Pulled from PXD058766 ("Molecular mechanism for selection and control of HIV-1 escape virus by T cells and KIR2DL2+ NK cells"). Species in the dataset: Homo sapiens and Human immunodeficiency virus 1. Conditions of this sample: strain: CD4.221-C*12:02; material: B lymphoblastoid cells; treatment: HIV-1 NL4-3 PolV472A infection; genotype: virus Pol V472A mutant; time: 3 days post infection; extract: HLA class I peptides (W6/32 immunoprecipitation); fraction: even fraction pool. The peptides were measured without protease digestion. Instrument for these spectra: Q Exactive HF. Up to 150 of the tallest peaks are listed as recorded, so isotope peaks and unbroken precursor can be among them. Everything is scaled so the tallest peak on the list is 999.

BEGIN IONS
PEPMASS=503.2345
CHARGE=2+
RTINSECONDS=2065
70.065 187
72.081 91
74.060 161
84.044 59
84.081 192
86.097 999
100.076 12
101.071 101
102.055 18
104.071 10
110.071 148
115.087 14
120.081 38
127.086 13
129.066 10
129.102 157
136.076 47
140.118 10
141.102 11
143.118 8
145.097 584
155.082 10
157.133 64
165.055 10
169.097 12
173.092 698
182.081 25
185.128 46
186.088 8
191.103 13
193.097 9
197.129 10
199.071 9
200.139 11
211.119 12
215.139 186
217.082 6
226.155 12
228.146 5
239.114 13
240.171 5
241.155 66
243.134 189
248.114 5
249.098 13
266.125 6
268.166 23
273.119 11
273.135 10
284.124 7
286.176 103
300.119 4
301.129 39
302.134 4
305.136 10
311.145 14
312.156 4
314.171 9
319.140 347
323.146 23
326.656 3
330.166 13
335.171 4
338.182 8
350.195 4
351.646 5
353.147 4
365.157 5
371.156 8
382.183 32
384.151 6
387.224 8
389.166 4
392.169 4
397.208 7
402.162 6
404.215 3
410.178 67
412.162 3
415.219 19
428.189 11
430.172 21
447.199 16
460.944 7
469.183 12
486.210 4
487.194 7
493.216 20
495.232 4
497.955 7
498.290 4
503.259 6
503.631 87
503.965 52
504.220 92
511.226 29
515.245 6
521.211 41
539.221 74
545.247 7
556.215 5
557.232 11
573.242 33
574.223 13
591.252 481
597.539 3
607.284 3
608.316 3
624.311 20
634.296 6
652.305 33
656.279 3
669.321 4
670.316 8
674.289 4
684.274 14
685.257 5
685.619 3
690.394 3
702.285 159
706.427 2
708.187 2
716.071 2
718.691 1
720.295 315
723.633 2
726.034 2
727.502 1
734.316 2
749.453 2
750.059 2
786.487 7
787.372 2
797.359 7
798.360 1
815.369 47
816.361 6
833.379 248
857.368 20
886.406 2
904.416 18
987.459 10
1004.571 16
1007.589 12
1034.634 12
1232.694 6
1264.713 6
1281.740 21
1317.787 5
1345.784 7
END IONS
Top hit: TAIESGQHY [0.99]
Formula: C43H64N12O16; Stretches of unproven order: S5-G6
Fragment assignments: 182.08 is y1, 319.14 is y2, 447.20 is y3, 591.25 is y5, 720.30 is y6, 833.38 is y7, 904.42 is y8, 173.09 is b2, 286.18 is b3, 415.22 is b4, 301.13 is y2-H2O, 430.17 is y3-NH3, 486.21 is y4-H2O, 487.19 is y4-NH3, 573.24 is y5-H2O, 574.22 is y5-NH3, 702.29 is y6-H2O, 351.65 is y6-H2O++, 815.37 is y7-H2O, 886.41 is y8-H2O, 155.08 is b2-H2O, 268.17 is b3-H2O, 397.21 is b4-H2O, 669.32 is b7-H2O, 74.06 is a1, 145.10 is a2, 387.22 is a4, 157.13 is int AI-CO, 185.13 is int AI, 186.09 is int GQ, 199.07 is int ES-H2O, 215.14 is int IE-CO, 217.08 is int ES, 243.13 is int IE, 266.13 is int QH, 273.12 is int SGQ, 312.16 is int IES-H2O, 314.17 is int AIE, 323.15 is int GQH, 330.17 is int IES, 402.16 is int ESGQ, 410.18 is int SGQH, 84.04 is imm(E-H2O), 86.10 is imm(L/I), 101.07 is imm(Q), 102.06 is imm(E), 110.07 is imm(H), 136.08 is imm(Y), 302.13 is y2-H2O iso1